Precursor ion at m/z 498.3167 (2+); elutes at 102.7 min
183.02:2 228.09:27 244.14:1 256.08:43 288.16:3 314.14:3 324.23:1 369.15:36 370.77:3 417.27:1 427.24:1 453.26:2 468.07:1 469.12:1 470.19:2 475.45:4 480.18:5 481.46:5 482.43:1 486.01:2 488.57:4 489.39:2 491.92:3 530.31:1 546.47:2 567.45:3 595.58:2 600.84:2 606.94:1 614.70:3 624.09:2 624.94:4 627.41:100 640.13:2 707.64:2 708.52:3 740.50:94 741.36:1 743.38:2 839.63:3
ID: (cam)-VVIPIELR (high, 85%)
Modified residues: carbamidomethylation on the N-terminus | Molecular formula: C46H82N12O12 | Precursor error: +1.3 ppm | Matched intensity: 83% | Neutral mass: 994.619 Da | Order not fixed by the main ion series: P4-E6, L7-R8
Identified fragments: 288.16 y2, 627.41 y5, 314.14 y5^2, 740.50 y6, 370.77 y6^2, 839.63 y7, 256.08 b2, 369.15 b3, 708.52 b6, 228.09 a2, 741.36 y6 13C

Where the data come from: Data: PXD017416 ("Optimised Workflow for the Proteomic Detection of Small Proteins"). Sampled organism(s): Bacillus subtilis subsp. subtilis str. 168. Sample conditions: strain: 168 trp+; material: cells; extract: trypsin digest; method: LTQ Orbitrap Elite, CID. Cleavage enzyme: trypsin. The spectra were recorded with CID fragmentation. Fragment masses are of low resolution, good to about 0.5 m/z.